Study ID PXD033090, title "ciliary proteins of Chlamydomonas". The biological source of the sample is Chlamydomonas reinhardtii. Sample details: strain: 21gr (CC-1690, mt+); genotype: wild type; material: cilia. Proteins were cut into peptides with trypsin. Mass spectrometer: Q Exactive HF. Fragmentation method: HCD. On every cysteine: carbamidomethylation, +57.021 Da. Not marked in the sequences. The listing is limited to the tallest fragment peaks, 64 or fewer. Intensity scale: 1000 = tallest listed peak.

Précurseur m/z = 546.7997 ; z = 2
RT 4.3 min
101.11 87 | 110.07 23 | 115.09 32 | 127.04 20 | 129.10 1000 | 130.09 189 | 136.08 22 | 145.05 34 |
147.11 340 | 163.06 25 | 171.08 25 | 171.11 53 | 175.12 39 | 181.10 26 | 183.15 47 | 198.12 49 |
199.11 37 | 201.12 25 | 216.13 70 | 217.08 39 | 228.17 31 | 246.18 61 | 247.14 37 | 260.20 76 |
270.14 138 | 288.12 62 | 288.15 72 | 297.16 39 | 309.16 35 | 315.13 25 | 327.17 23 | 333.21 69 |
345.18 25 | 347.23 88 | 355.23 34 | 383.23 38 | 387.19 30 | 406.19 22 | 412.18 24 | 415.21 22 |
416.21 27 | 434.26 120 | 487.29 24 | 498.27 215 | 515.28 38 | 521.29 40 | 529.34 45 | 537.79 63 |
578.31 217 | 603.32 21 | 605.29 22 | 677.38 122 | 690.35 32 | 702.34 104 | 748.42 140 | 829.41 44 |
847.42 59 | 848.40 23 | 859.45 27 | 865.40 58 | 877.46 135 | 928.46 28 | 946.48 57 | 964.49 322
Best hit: KSEAVGSTSVK 0.99
Formula: C45H81N13O18 | Theoretical neutral mass: 1091.5823 Da | Backbone bonds with an ion: 10 of 10 | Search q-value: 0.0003 | From protein: Uncharacterized protein (CHLRE_10g450450v5, A0A2K3DB52) | Organism: Chlamydomonas reinhardtii | Specificity: one end was not made by the enzyme
Fragment annotation: 101.11 a(1), 129.10 y(1)-H2O, 130.09 y(1)-NH3, 147.11 y(1), 171.11 AV internal, 198.12 b(2)-H2O, 199.11 b(2)-NH3, 216.13 b(2), 217.08 SE internal, 228.17 y(2)-H2O, 246.18 y(2), 270.14 TSV-H2O internal, 288.12 SEA internal, 288.15 TSV internal, 327.17 b(3)-H2O, 333.21 y(3), 345.18 b(3), 387.19 SEAV internal, 415.21 b(9)-H2O(2+), 416.21 b(4), 434.26 y(4), 487.29 a(5), 515.28 b(5), 521.29 y(5), 537.79 precursor-H2O(2+), 578.31 y(6), 677.38 y(7), 748.42 y(8), 829.41 b(9)-H2O, 847.42 b(9), 859.45 y(9)-H2O, 877.46 y(9), 946.48 b(10), 964.49 y(10)